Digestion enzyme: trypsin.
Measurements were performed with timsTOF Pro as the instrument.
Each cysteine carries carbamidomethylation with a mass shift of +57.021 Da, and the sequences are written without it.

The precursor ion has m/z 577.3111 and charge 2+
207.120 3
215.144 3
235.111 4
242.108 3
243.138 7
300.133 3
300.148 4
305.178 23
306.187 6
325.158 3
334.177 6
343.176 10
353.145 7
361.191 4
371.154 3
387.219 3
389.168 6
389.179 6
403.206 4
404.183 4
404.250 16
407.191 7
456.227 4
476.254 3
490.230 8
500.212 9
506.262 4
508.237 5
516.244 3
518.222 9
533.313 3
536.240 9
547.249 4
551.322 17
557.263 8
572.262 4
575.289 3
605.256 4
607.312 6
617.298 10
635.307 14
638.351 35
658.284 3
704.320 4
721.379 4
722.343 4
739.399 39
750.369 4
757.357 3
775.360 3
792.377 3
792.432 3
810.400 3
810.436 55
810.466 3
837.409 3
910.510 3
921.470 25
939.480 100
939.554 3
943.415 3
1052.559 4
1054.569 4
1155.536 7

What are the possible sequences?
1. TIEATSFVSAK [0.99]

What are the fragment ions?
404.25 is y4, 551.32 is y5, 638.35 is y6, 739.40 is y7, 810.44 is y8, 939.48 is y9, 1052.56 is y10, 750.37 is b7, 533.31 is y5-H2O, 792.43 is y8-H2O, 921.47 is y9-H2O, 334.18 is internal-SFV, 389.17 is internal-EATS, 407.19 is internal-ATSF

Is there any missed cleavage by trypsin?
Missed cleavages: none.

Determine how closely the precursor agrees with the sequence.
Taking 577.3086 as the calculated m/z, the error equals +4.3 ppm.